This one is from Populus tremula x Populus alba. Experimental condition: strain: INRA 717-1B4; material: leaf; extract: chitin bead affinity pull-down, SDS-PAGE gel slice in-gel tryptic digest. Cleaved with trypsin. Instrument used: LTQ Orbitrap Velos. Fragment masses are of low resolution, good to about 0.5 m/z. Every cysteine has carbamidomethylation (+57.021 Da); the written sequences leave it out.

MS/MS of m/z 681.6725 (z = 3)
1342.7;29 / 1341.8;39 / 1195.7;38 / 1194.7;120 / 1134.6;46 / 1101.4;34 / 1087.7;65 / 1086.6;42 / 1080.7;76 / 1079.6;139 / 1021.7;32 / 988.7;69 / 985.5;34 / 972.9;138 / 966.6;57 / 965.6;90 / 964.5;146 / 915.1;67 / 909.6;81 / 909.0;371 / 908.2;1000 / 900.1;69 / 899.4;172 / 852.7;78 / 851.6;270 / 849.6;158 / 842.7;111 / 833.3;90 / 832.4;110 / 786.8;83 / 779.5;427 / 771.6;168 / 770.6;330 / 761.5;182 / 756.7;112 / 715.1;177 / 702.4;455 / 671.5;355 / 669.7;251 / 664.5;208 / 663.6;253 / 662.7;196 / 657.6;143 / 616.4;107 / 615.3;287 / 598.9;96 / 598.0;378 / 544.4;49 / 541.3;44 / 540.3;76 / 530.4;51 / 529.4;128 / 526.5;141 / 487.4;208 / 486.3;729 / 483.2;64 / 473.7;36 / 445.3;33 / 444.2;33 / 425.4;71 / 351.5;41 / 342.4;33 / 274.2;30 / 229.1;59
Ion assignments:
- y4, 486.3
- y5, 615.3
- y6, 702.4
- y7, 849.6
- y7^2+, 425.4
- y8, 964.5
- y14^2+, 786.8
- y15^2+, 851.6
- y16^2+, 908.2
- y17^2+, 972.9
- b2, 229.1
- b3, 342.4
- b10, 1079.6
- b11, 1194.7
- b11^2+, 598.0
- b12, 1341.8
- b13^2+, 715.1
- b14^2+, 779.5
- y7-NH3, 832.4
- b14-H2O^2+, 770.6
- b6 or b12^2+, 671.5
- y4 isotope, 487.4
- y5 isotope, 616.4
- y8 isotope, 965.6
- b10 isotope, 1080.7
- b11 isotope, 1195.7
- b12 isotope, 1342.7
Best candidate: VEIESLHDGVDFSEPLTR
Assignment confidence: 99%
Elemental formula: C89H139N23O32
Intensity explained: 62%
Protein: Uncharacterized protein (D5086_007122, A0ACC4CMH0)
Precursor neutral mass: 2041.996 Da
Order not shown by the fragments: S5-V10, P15-R18